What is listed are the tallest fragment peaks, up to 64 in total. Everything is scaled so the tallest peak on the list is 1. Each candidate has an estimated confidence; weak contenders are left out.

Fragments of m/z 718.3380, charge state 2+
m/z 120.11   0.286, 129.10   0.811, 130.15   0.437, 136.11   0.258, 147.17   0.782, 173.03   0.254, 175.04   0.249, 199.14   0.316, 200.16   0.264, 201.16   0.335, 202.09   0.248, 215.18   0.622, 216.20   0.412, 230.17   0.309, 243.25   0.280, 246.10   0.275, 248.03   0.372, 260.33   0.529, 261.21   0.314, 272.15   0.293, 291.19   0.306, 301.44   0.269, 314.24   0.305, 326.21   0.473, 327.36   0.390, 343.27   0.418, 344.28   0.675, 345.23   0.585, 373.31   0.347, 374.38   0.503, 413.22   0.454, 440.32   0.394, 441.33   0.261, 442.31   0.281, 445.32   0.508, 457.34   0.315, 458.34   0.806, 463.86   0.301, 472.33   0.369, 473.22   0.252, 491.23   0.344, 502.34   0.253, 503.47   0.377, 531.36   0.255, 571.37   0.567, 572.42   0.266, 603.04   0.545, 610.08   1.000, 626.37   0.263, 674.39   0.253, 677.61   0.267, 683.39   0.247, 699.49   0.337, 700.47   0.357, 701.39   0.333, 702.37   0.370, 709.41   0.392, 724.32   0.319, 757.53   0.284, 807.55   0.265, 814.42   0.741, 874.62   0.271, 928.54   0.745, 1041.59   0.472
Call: SC(+57.02)M(+15.99)LNGSVEVAPR
Reliability: confident, 99%
Modifications: carbamidomethylation on C2 and oxidation on M3
Formula: C57H98N18O21S2
Calculated monoisotopic mass: 1434.6595 Da
Error: +1.3 ppm
Explained intensity: 20%
Protein match: ATP phosphoribosyltransferase (hisG, P57200)
Position in protein: 148-160
Stretches of unproven order: S1-C2, S7-V8
Labelled peaks: y_1 = 175.04 | b_2 = 248.03 | y_2 = 272.15 | y_3 = 343.27 | y_4 = 442.31 | y_5 = 571.37 | y_5 M+1 = 572.42 | parent-H2O++ = 709.41 | y_7 = 757.53 | y_8 = 814.42 | y_9 = 928.54 | y_10 = 1041.59

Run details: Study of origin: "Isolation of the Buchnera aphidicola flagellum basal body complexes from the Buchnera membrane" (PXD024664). The sample was obtained from Buchnera aphidicola str. APS (Acyrthosiphon pisum). Buchnera cells isolated from pea aphids, lysed (lysozyme, EDTA, Triton, DNase), pH 10, 5000g spins, 30,000g pellet in TET buffer; SDS-PAGE bands excised; C18 nanoLC-MS/MS on Orbitrap Fusion, HCD; SEQUEST/Proteome Discoverer. Sample details: strain: APS (symbiont of Acyrthosiphon pisum); material: Buchnera cells isolated from pea aphids; host: Acyrthosiphon pisum line LSR1, 4th instar. Digested with trypsin. The mass spectrometer was Orbitrap Fusion. The fragment scans are low resolution (about ±0.5 m/z).